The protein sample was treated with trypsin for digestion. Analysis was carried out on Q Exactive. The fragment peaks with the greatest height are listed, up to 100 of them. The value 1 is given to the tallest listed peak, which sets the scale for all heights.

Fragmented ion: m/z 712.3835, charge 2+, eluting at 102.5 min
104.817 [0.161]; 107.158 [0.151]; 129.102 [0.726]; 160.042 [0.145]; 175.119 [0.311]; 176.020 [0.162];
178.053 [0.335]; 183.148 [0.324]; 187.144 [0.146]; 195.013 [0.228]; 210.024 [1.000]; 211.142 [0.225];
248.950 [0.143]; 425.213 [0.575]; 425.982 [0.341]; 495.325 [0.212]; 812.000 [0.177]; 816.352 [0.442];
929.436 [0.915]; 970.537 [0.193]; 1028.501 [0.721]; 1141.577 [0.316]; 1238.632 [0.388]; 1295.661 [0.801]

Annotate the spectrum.
175.12 y1 | 183.15 int(PI-CO) | 211.14 int(PI) | 425.21 y3 | 495.33 b5 | 816.35 y6 | 929.44 y7 | 1028.50 y8 | 1141.58 y9 | 1238.63 y10 | 1295.66 y11

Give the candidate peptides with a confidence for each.
- KGPIVLEFDSYR, probability 0.99

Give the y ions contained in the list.
y1, y3, y6, y7, y8, y9, y10 and y11.

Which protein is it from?
Pyruvate dehydrogenase E1 component subunit alpha (C3747_2g671, O96865, Trypanosoma cruzi), residues 268 to 279; it is shared, with other genes numbering 3.

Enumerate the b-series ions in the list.
b5.